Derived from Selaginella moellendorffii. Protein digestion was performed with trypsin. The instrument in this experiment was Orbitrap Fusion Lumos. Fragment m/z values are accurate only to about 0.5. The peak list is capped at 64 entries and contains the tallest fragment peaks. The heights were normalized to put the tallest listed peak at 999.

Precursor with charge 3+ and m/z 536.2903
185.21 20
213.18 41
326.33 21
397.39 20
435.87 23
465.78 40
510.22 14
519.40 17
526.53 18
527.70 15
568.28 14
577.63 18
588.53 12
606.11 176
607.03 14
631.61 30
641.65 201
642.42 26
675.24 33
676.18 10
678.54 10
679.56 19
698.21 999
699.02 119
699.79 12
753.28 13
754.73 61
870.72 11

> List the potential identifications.
  VLLAGGEHELDVAQR, 99%

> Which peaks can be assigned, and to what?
{"698.21": "y13^2", "641.65": "y12^2", "606.11": "y11^2", "754.73": "y14^2", "213.18": "b2", "465.78": "y13^3", "326.33": "b3", "397.39": "b4"}

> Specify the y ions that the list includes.
y11, y12, y13 and y14.